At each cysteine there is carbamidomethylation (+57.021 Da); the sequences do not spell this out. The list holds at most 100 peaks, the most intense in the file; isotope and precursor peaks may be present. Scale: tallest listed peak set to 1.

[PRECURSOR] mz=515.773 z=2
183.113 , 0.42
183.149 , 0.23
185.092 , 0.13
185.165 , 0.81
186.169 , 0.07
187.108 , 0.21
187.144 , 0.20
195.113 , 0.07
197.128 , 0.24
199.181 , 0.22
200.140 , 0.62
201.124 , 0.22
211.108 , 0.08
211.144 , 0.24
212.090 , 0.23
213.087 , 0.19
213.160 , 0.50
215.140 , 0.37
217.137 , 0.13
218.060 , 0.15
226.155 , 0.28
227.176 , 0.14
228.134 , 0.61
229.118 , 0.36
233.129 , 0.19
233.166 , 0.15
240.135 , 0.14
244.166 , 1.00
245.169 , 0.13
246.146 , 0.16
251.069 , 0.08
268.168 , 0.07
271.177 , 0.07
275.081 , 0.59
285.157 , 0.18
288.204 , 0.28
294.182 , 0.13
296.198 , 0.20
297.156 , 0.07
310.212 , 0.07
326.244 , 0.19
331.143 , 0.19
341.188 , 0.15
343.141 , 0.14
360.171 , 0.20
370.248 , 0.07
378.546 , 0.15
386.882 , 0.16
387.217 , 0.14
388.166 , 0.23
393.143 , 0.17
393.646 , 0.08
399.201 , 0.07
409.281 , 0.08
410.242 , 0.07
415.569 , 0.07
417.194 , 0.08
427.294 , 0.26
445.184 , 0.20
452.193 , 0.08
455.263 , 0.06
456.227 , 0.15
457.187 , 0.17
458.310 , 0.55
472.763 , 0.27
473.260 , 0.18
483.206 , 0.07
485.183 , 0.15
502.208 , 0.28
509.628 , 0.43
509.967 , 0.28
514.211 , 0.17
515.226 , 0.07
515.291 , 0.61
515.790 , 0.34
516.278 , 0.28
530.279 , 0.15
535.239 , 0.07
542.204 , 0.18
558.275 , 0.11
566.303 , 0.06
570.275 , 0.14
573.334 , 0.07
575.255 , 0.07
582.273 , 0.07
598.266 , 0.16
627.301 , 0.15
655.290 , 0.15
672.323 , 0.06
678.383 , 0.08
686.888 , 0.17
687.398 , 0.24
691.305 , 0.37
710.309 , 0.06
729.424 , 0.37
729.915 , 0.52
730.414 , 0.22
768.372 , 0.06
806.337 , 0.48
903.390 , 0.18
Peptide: GLCGGLNINL
Confidence: fairly high
Chemical formula: C43H75N13O14S; Matched intensity: 12%; Bond coverage: 6 of 9; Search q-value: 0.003; Precursor neutral mass: 1029.531 Da
Matched peaks: 228.134 y2-H2O, 229.118 y2-NH3, 246.146 y2, 331.143 b3, 360.171 a4, 388.166 b4, 417.194 a5, 445.184 b5, 455.263 y4-H2O, 530.279 a6, 558.275 b6, 655.290 b7-NH3, 672.323 b7, 768.372 b8-NH3

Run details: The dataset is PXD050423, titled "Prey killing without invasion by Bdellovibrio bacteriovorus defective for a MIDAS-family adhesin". Recorded for this sample: organism: Escherichia coli prey with Bdellovibrio bacteriovorus predator; strain: B. bacteriovorus HD100 Δbd0875 on E. coli S17-1; material: empty bdelloplasts enriched by Percoll gradient; genotype: predator deletion of bd0875 (MIDAS adhesin). The proteins were cleaved with trypsin. Setup: Q Exactive, HCD.